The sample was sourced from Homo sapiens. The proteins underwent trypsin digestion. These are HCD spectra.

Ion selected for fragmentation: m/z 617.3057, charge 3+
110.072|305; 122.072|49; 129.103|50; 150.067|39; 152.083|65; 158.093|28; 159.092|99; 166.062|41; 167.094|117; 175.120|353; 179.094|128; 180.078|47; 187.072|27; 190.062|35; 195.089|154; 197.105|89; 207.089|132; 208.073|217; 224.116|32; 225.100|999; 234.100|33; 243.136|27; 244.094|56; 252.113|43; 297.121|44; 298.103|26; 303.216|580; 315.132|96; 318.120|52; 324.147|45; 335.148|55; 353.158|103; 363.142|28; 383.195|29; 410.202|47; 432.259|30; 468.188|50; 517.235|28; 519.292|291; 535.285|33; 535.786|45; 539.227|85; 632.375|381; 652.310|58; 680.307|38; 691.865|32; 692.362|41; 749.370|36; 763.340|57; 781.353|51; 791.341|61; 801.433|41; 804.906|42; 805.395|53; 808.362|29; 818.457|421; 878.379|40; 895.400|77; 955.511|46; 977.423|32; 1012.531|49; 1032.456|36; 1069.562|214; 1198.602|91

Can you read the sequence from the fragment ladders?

The precursor sits at m/z 617.3057 with charge 3+, so the neutral mass is 1848.895 Da.

y ladder from the C-terminus, baseline water + proton = 19.018:
y1 175.120: +156.102 = R
y2 303.216: +128.096 = K
y3 432.259: +129.043 = E
y4 519.292: +87.033 = S
y5 632.375: +113.083 = L/I
y6 818.457: +186.082 = W
y7 955.511: +137.054 = H
y8 1012.531: +57.020 = G
y9 1069.562: +57.031 = G
y10 1198.602: +129.040 = E
Whole peptide (MH+) minus the last y ion: 651.30 = an open gap

b series, read from the N-terminus, beginning at a proton (1.007):
b2 225.100: +224.093 = perhaps H + S (order unknown)
b3 353.158: +128.058 = Q
b4 468.188: +115.030 = D
b5 539.227: +71.039 = A
b6 652.310: +113.083 = L/I
b7 781.353: +129.043 = E
b? 895.400: +114.047 = maybe N, or G + G
b? 1032.456: +137.056 = H

What the steps support is [224.093 Da]QDALEGGHWLSEKR; they leave the rest open. Any L could be I.

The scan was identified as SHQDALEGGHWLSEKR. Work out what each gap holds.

The gap of 224.093 is SH, calculated 224.091.
Total: 1848.887 Da calculated, 1848.895 Da from the precursor.

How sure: 99%
Fragment annotation: immonium H = 110.072 | y1-NH3 = 158.093 | immonium W = 159.092 | internal-GH-CO = 167.094 | y1 = 175.120 | internal-DA = 187.072 | internal-GH = 195.089 | a2 = 197.105 | b2-H2O = 207.089 | b2 = 225.100 | internal-LE = 243.136 | internal-QD = 244.094 | internal-GGH = 252.113 | y2 = 303.216 | internal-QDA = 315.132 | internal-HW = 324.147 | b3-H2O = 335.148 | b3 = 353.158 | y3 = 432.259 | b4 = 468.188 | y4 = 519.292 | y9^2 = 535.285 | b5 = 539.227 | y5 = 632.375 | b6 = 652.310 | y12^2 = 691.865 | y12^2 iso1 = 692.362 | b7-H2O = 763.340 | b7 = 781.353 | y6-NH3 = 801.433 | y14-NH3^2 = 804.906 | y6 = 818.457 | b9 = 895.400 | y7 = 955.511 | y8 = 1012.531 | b10 = 1032.456 | y9 = 1069.562 | y10 = 1198.602